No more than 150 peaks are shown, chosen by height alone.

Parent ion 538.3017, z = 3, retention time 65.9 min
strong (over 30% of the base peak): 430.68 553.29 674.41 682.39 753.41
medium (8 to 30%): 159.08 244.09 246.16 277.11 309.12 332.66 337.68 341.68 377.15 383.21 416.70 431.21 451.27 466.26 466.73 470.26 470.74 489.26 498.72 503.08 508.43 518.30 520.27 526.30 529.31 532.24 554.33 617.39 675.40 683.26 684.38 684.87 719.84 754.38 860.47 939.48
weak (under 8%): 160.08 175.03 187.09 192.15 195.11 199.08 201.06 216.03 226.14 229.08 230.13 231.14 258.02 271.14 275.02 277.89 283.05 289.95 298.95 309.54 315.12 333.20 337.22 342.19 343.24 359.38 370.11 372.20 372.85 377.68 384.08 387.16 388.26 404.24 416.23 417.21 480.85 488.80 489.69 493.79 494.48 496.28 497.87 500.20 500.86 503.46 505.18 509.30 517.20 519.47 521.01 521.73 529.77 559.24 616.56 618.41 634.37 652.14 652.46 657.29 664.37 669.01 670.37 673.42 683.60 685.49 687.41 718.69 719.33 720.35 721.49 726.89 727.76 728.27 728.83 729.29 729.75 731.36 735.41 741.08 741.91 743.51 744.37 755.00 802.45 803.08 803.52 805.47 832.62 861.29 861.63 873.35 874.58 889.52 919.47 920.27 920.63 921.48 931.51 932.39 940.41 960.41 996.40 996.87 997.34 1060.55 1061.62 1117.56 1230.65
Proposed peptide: [TMTpro]-VNVGWAEGLHAR
Estimated probability: 0.99
Elemental formula: C66[13C]7H114N20[15N]2O19; Precursor mass error: +1.6 ppm; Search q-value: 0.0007; Residues whose order the peaks leave open: none
Peaks accounted for: 159.08 is imm. W, 175.03 is y1, 246.16 is y2, 277.11 is y5++, 337.68 is b4++, 341.68 is y6++, 377.15 is y7++, 383.21 is y3, 384.08 is y3 13C, 404.24 is b1, 430.68 is b5++, 466.26 is b6++, 470.26 is y8++, 496.28 is y4, 498.72 is y9++, 518.30 is b2, 519.47 is b2 13C, 532.24 is parent-H2O+++, 553.29 is y5, 554.33 is y5 13C, 617.39 is b3, 618.41 is b3 13C, 674.41 is b4, 675.40 is b4 13C, 682.39 is y6, 683.26 is y6 13C, 684.38 is b10++, 719.84 is b11++, 753.41 is y7, 754.38 is y7 13C, 860.47 is b5, 861.29 is b5 13C, 931.51 is b6, 932.39 is b6 13C, 939.48 is y8, 940.41 is y8 13C, 996.40 is y9, 1060.55 is b7, 1061.62 is b7 13C, 1117.56 is b8, 1230.65 is b9

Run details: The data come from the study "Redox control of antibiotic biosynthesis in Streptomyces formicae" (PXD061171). Source organism: Streptomyces formicae. Conditions of this sample: material: whole-cell biomass; medium: SFM agar; time: 5 days growth. The protease used was trypsin. The mass spectrometer used was Orbitrap Eclipse, with CID as the fragmentation method. The fragment scans are low resolution (about ±0.5 m/z).